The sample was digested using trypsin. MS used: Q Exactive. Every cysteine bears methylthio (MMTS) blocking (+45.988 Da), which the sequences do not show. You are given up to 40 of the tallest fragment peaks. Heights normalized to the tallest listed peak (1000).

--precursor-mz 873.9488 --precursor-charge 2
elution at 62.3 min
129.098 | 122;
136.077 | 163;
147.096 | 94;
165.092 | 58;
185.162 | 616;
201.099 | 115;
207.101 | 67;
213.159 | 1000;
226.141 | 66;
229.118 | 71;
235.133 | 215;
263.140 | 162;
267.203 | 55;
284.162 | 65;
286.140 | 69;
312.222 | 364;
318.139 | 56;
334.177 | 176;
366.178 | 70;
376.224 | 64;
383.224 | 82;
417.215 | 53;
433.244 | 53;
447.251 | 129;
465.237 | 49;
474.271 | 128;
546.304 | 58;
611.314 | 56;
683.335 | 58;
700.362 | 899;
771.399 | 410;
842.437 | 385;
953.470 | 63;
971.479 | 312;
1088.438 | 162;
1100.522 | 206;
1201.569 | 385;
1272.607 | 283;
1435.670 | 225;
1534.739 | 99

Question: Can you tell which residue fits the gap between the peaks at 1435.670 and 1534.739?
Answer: That is a gap of 99.069, so it matches valine (V) (residue mass 99.068).

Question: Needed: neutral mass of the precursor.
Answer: Using (m/z − 1.00728) × 2, the mass is 1745.883 Da.

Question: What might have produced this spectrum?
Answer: VIVYATEEAAPERVEA
ID confidence: very strong, 99%
Also possible: none found

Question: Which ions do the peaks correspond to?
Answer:
y4: 474.271
y6: 700.362
y7: 771.399
y8: 842.437
y9: 971.479
y10: 1100.522
y11: 1201.569
y12: 1272.607
y13: 1435.670
y14: 1534.739
b2: 213.159
y6-NH3: 683.335
y9-H2O: 953.470
int(VE): 229.118
int(VY): 263.140
int(VYA): 334.177
int(IVY): 376.224
int(PERVE): 611.314
immonium Y: 136.077